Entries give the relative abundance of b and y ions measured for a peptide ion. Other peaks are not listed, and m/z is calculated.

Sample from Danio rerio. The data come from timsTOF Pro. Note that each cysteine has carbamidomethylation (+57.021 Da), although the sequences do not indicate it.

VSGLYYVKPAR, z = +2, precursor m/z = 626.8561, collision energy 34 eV
1) 244.129|198 [b3]
2) 246.156|44 [y2]
3) 343.209|312 [y3]
4) 357.213|264 [b4]
5) 471.304|984 [y4]
6) 520.277|298 [b5]
7) 570.372|999 [y5]
8) 683.340|88 [b6]
9) 733.436|731 [y6]
10) 782.408|40 [b7]
11) 896.499|478 [y7]
12) 910.503|37 [b8]
13) 1007.556|66 [b9]
14) 1009.583|81 [y8]
15) 1066.604|99 [y9]
16) 1078.593|33 [b10]
17) 1153.636|118 [y10]

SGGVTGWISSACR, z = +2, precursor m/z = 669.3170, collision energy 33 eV
1) 202.082|115 [b3]
2) 301.151|202 [b4]
3) 335.150|106 [y2]
4) 402.198|519 [b5]
5) 406.187|216 [y3]
6) 459.220|216 [b6]
7) 493.219|476 [y4]
8) 580.251|999 [y5]
9) 645.299|408 [b7]
10) 693.335|697 [y6]
11) 758.383|211 [b8]
12) 845.415|264 [b9]
13) 879.414|480 [y7]
14) 936.436|543 [y8]
15) 1003.484|168 [b11]
16) 1037.483|403 [y9]
17) 1193.573|96 [y11]

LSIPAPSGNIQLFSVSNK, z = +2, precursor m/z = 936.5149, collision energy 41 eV
1) 201.123|645 [b2]
2) 261.156|430 [y2]
3) 314.207|797 [b3]
4) 348.188|696 [y3]
5) 411.260|253 [b4]
6) 447.256|670 [y4]
7) 482.297|999 [b5]
8) 534.288|519 [y5]
9) 666.382|329 [b7]
10) 681.357|936 [y6]
11) 723.404|329 [b8]
12) 794.441|430 [y7]
13) 922.499|253 [y8]
14) 1035.583|253 [y9]
15) 1078.589|430 [b11]
16) 1149.626|278 [y10]
17) 1191.673|506 [b12]
18) 1206.648|278 [y11]
19) 1390.733|303 [y13]
20) 1524.842|114 [b15]

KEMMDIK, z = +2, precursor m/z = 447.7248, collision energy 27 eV
1) 258.145|187 [b2]
2) 260.197|999 [y2]
3) 375.224|656 [y3]
4) 389.185|640 [b3]
5) 506.264|749 [y4]
6) 520.226|468 [b4]
7) 635.253|765 [b5]
8) 637.305|843 [y5]
9) 748.337|859 [b6]
10) 766.347|937 [y6]

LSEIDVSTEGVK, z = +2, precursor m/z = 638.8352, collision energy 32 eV
1) 303.203|288 [y3]
2) 330.166|443 [b3]
3) 432.245|762 [y4]
4) 443.250|103 [b4]
5) 533.293|155 [y5]
6) 558.277|453 [b5]
7) 620.325|525 [y6]
8) 719.393|803 [y7]
9) 744.377|773 [b7]
10) 834.420|999 [y8]
11) 947.504|577 [y9]
12) 1076.547|227 [y10]
13) 1163.579|103 [y11]

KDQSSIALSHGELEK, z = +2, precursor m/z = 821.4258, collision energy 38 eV
1) 244.129|736 [b2]
2) 276.155|300 [y2]
3) 372.188|281 [b3]
4) 389.239|281 [y3]
5) 459.220|318 [b4]
6) 518.282|291 [y4]
7) 546.252|472 [b5]
8) 575.304|427 [y5]
9) 659.336|581 [b6]
10) 712.362|363 [y6]
11) 730.373|999 [b7]
12) 799.394|100 [y7]
13) 843.457|372 [b8]
14) 912.479|327 [y8]
15) 930.489|354 [b9]
16) 983.516|191 [y9]
17) 1067.548|82 [b10]
18) 1096.600|82 [y10]
19) 1124.569|91 [b11]
20) 1183.632|127 [y11]
21) 1253.612|109 [b12]
22) 1366.696|281 [b13]
23) 1398.722|436 [y13]

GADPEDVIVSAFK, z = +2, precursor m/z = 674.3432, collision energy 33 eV
1) 294.181|575 [y2]
2) 365.218|137 [y3]
3) 452.250|479 [y4]
4) 470.188|807 [b5]
5) 551.319|602 [y5]
6) 585.215|287 [b6]
7) 664.403|999 [y6]
8) 684.284|123 [b7]
9) 763.471|342 [y7]
10) 797.368|329 [b8]
11) 878.498|739 [y8]
12) 1007.541|301 [y9]
13) 1104.594|657 [y10]
14) 1219.620|123 [y11]

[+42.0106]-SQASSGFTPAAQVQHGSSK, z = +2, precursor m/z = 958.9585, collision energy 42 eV
1) 258.108|819 [b2]
2) 321.177|319 [y3]
3) 329.146|999 [b3]
4) 378.198|833 [y4]
5) 416.178|361 [b4]
6) 503.210|444 [b5]
7) 515.257|125 [y5]
8) 560.231|125 [b6]
9) 643.316|430 [y6]
10) 707.299|291 [b7]
11) 742.384|319 [y7]
12) 808.347|680 [b8]
13) 870.443|153 [y8]
14) 941.480|278 [y9]
15) 1012.517|611 [y10]
16) 1109.570|472 [y11]
17) 1210.617|305 [y12]
18) 1588.771|555 [y16]

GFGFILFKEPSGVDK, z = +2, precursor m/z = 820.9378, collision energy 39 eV
1) 262.119|282 [b3]
2) 262.140|388 [y2]
3) 361.208|129 [y3]
4) 409.187|294 [b4]
5) 418.230|552 [y4]
6) 505.262|517 [y5]
7) 522.271|729 [b5]
8) 602.314|341 [y6]
9) 635.355|835 [b6]
10) 731.357|999 [y7]
11) 782.424|411 [b7]
12) 859.452|705 [y8]
13) 910.519|200 [b8]
14) 1006.520|247 [y9]
15) 1039.561|141 [b9]
16) 1119.604|388 [y10]
17) 1223.646|106 [b11]
18) 1232.688|517 [y11]

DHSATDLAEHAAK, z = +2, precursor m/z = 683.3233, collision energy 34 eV
1) 218.150|268 [y2]
2) 253.093|865 [b2]
3) 289.187|527 [y3]
4) 340.125|999 [b3]
5) 411.162|315 [b4]
6) 426.246|629 [y4]
7) 512.210|598 [b5]
8) 555.289|559 [y5]
9) 626.326|920 [y6]
10) 627.237|385 [b6]
11) 739.410|527 [y7]
12) 740.321|283 [b7]
13) 811.358|79 [b8]
14) 854.437|87 [y8]
15) 940.401|181 [b9]
16) 955.484|315 [y9]
17) 1026.521|299 [y10]
18) 1077.460|87 [b10]
19) 1113.553|291 [y11]
20) 1148.497|87 [b11]